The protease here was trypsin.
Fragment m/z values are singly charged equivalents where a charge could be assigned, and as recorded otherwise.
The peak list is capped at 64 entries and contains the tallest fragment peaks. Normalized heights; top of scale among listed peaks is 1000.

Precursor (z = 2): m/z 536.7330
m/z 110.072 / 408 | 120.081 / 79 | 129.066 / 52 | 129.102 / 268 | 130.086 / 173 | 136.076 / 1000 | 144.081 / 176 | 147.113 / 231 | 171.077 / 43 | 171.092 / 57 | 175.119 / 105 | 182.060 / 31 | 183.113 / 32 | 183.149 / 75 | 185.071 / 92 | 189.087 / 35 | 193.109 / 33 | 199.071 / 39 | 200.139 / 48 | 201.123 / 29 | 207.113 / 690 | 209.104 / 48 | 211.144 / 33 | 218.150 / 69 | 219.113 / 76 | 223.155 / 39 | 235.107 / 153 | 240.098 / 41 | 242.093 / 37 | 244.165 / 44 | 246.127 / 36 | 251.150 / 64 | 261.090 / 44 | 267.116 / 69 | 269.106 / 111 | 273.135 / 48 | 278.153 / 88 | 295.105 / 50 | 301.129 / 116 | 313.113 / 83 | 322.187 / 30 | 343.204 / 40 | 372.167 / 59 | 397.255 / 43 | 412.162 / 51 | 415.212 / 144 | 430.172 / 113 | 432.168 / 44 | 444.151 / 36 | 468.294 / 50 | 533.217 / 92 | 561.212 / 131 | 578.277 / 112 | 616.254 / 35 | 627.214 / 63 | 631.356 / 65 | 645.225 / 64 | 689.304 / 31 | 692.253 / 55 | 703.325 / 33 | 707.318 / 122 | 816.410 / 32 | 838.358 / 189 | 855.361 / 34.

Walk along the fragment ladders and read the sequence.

For precursor m/z 536.7330 and charge 2+: neutral mass 1071.451 Da.

Beginning at water plus a proton (19.018), read the y ions from the C-terminus:
y1 147.113: +128.095 = K
y2 278.153: +131.040 = M
y3 415.212: +137.059 = H
y4 578.277: +163.065 = Y
y5 707.318: +129.041 = E
y6 838.358: +131.040 = M
MH+ exceeds the last y ion by 234.10, corresponding to a gap consistent with A + Y, or F + S, or H + P

What the steps support is <234.10>MEYHMK; they leave the rest open.

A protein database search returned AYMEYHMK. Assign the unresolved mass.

- AY: calculated 234.100, observed 234.10
Its calculated mass is 1071.452 Da, and the precursor gives 1071.451.

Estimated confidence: 0.99
Interpreted peaks: [(136.076, "imm. Y"), (207.113, "a2"), (110.072, "imm. H"), (129.102, "y1-H2O"), (147.113, "y1"), (838.358, "y6"), (130.086, "y1-NH3"), (235.107, "b2"), (415.212, "y3"), (561.212, "int. MEYH"), (707.318, "y5"), (301.129, "int. YH"), (430.172, "int. EYH"), (578.277, "y4"), (269.106, "int. HM"), (278.153, "y2"), (412.162, "int. EYH-H2O"), (273.135, "int. YH-CO"), (432.168, "int. YHM"), (261.090, "int. ME"), (689.304, "y5-H2O")]